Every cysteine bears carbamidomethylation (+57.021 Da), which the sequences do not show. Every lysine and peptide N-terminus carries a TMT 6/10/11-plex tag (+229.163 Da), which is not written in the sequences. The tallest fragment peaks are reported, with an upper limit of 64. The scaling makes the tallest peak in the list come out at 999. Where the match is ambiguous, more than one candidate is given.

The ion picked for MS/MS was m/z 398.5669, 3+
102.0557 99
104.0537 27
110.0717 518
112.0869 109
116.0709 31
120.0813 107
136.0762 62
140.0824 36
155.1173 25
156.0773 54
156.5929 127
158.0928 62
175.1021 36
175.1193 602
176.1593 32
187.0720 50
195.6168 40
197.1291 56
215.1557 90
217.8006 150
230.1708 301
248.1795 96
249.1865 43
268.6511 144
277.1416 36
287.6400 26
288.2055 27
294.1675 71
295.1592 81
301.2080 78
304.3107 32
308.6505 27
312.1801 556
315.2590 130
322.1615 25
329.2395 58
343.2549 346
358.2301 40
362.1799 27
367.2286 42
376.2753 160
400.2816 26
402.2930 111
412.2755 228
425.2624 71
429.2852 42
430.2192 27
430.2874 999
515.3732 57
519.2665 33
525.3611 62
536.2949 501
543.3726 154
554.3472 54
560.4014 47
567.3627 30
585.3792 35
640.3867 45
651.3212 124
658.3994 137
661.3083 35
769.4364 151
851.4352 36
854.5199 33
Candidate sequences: {"IDPDVIHR": "fair"}
Annotated peaks:
175.1193  y1 +R
312.1801  y2 +H
156.5929  y2++
425.2624  y3 +I
851.4352  y7
343.2549  b1 +I
769.4364  b5
158.0928  y1-NH3
294.1675  y2-H2O
315.2590  a1
430.2874  a2
110.0717  imm H
112.0869  imm R-NH3
230.1708  intact tag

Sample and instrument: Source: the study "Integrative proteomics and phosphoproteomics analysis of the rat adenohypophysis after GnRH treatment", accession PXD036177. The sample was obtained from Rattus norvegicus. Sample conditions: material: adenohypophysis; multiplexed conditions: negative control and GnRH (gonadorelin) treated. enzyme=trypsin. These are HCD spectra acquired on Q Exactive HF.